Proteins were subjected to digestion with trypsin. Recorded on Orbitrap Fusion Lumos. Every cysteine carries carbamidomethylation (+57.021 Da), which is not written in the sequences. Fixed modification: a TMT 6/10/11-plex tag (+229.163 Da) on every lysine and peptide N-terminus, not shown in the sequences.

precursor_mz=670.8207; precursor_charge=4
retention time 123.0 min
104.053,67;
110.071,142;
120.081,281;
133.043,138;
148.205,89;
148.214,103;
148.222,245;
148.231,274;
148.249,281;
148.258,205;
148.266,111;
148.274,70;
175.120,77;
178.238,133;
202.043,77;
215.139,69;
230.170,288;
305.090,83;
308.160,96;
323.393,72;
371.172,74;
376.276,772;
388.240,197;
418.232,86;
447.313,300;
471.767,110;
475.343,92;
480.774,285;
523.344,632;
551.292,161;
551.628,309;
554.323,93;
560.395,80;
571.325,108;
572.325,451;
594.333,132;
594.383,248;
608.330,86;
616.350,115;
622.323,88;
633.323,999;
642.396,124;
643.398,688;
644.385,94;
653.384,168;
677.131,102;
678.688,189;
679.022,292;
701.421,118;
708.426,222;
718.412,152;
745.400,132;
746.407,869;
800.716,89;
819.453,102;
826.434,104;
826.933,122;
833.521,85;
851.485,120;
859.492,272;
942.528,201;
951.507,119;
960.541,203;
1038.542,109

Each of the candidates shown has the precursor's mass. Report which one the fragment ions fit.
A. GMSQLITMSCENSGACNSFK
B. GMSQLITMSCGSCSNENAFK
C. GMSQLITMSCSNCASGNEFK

Best fit: B

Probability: 0.99
Ions assigned: 104.053: immonium M | 120.081: immonium F | 133.043: immonium C(cam) | 230.170: cleaved tag | 305.090: int. SCG | 376.276: y(1) | 418.232: b(2) | 523.344: y(2) | 594.383: y(3) | 633.323: b(4) | 708.426: y(4) | 718.412: a(5) | 746.407: b(5) | 819.453: y(5)-H2O | 859.492: b(6) | 942.528: b(7)-H2O | 951.507: y(6) | 960.541: b(7) | 1038.542: y(7)